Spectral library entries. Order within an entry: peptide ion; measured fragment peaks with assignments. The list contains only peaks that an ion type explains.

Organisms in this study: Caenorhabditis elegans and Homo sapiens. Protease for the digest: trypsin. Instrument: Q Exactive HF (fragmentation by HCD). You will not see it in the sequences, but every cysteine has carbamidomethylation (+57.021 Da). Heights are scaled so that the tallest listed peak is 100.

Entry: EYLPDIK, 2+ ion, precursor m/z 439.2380
70.066; 21% "imm P" | 84.045; 7% "imm E-H2O" | 84.082; 12% "imm K-NH3" | 86.097; 100% "imm L/I" | 88.040; 2% "imm D" |
101.108; 2% "imm K" | 102.056; 7% "a1" | 129.103; 19% "y1-H2O" | 130.087; 11% "y1-NH3" | 136.076; 18% "imm Y" |
147.113; 24% "y1" | 183.149; 2% "internal-LP-CO" | 185.092; 2% "internal-PD-CO" | 211.144; 3% "internal-LP" | 213.087; 27% "internal-PD" |
236.642; 5% "y4++" | 242.186; 3% "y2-H2O" | 260.197; 37% "y2" | 265.118; 17% "a2" | 275.102; 4% "b2-H2O" |
293.113; 5% "b2" | 326.171; 13% "internal-LPD" | 375.225; 6% "y3" | 472.276; 35% "y4" | 585.361; 5% "y5"
Assignment confidence: 0.98

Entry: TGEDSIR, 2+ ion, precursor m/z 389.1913
60.045; 2% "imm S" | 74.061; 100% "a1" | 84.045; 23% "imm E-H2O" | 86.097; 16% "imm L/I" | 102.056; 24% "imm E" |
112.087; 3% "imm R-NH3" | 131.082; 43% "a2" | 141.066; 11% "b2-H2O" | 158.093; 6% "y1-NH3" | 159.077; 57% "b2" |
173.129; 10% "internal-SI-CO" | 175.119; 37% "y1" | 187.071; 13% "internal-GE" | 201.123; 4% "internal-SI" | 203.066; 2% "internal-DS" |
270.107; 3% "b3-H2O" | 271.176; 5% "y2-NH3" | 288.117; 2% "b3" | 288.203; 8% "y2" | 302.098; 2% "internal-GED" |
314.100; 2% "internal-EDS-H2O" | 329.660; 2% "y6-H2O++" | 332.106; 2% "internal-EDS" | 358.208; 3% "y3-NH3" | 375.235; 46% "y3" |
472.252; 2% "y4-H2O" | 473.237; 2% "y4-NH3" | 490.263; 41% "y4" | 601.296; 8% "y5-H2O" | 619.305; 29% "y5" |
658.317; 6% "y6-H2O" | 659.304; 3% "y6-NH3" | 676.327; 60% "y6"
Assignment confidence: 0.99

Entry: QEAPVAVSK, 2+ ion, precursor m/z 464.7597
70.066; 50% "imm P" | 72.082; 36% "imm V" | 84.045; 23% "imm E-H2O" | 84.081; 44% "imm K-NH3" | 101.072; 19% "a1" |
101.108; 7% "imm K" | 102.056; 10% "imm E" | 129.103; 83% "y1-H2O" | 130.086; 42% "y1-NH3" | 147.113; 100% "y1" |
216.134; 13% "y2-H2O" | 230.114; 12% "a2" | 234.145; 49% "y2" | 240.097; 16% "b2-H2O" | 241.082; 16% "b2-NH3" |
258.108; 10% "b2" | 258.145; 10% "internal-AVS" | 268.165; 22% "internal-APV" | 300.690; 47% "y6++" | 311.134; 14% "b3-H2O" |
312.121; 4% "b3-NH3" | 333.214; 14% "y3" | 339.203; 8% "internal-APVA" | 367.234; 9% "internal-PVAV" | 404.251; 31% "y4" |
455.756; 21% "p-H2O++" | 503.319; 12% "y5" | 507.256; 9% "b5-H2O" | 578.295; 22% "b6-H2O" | 600.374; 23% "y6" |
671.407; 10% "y7" | 677.361; 7% "b7-H2O"
Assignment confidence: 0.99

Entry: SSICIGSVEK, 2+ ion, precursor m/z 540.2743
84.045; 12% "imm E-H2O" | 84.081; 18% "imm K-NH3" | 86.097; 100% "imm L/I" | 102.056; 18% "imm E" | 129.103; 37% "y1-H2O" |
130.087; 16% "y1-NH3" | 133.043; 8% "imm C(cam)" | 147.077; 9% "a2" | 147.113; 30% "y1" | 157.061; 3% "b2-H2O" |
175.071; 7% "b2" | 226.120; 8% "internal-GSV-H2O" | 244.130; 6% "internal-GSV" | 258.145; 7% "y2-H2O" | 270.145; 8% "b3-H2O" |
276.155; 6% "y2" | 396.701; 3% "y7++" | 462.256; 4% "y4" | 501.265; 3% "y5-H2O" | 519.275; 15% "y5" |
632.363; 10% "y6" | 792.394; 20% "y7" | 905.473; 4% "y8"
Assignment confidence: 0.99

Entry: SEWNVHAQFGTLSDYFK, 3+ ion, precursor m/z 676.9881
147.113; 40% "y1" | 159.092; 83% "imm W" | 189.087; 100% "a2" | 217.082; 41% "b2" | 276.168; 7% "y2-H2O" |
294.181; 36% "y2" | 351.176; 9% "internal-NVH" | 457.246; 22% "y3" | 537.258; 12% "internal-WNVH" | 572.271; 11% "y4" |
659.310; 26% "y5" | 707.346; 15% "y12++" | 772.383; 11% "y6" | 873.429; 8% "y7" | 930.458; 20% "y8" |
1077.535; 14% "y9" | 1188.558; 10% "y10-NH3" | 1205.584; 6% "y10" | 1276.621; 15% "y11" | 1413.670; 8% "y12"
Assignment confidence: 0.99